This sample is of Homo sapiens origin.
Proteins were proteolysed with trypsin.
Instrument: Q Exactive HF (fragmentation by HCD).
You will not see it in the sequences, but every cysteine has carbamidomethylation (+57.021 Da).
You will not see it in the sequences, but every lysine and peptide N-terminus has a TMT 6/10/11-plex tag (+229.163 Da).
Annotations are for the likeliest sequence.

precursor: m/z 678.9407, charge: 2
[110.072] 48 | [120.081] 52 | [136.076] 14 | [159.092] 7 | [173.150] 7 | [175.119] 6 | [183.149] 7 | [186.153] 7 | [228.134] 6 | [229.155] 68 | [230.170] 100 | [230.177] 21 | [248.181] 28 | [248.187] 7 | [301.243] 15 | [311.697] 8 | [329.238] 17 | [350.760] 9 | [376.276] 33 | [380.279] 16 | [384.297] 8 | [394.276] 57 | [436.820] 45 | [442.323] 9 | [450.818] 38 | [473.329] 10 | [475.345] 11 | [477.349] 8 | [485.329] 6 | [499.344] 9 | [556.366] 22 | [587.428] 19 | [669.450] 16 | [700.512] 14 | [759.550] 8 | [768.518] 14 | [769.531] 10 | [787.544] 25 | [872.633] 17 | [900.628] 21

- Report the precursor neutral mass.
  1355.867 Da, calculated as (m/z − 1.00728) × 2.

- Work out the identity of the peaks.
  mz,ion
229.155,y(2)
587.428,b(1)
700.512,b(2)
787.544,b(3)
900.628,b(4)
450.818,b(4)^2+
499.344,b(5)^2+
769.531,b(3)-H2O
759.550,a(3)
872.633,a(4)
230.170,whole tag

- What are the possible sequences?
  KLSLPMPI
ID confidence: firm, 99%
Alternatives: none found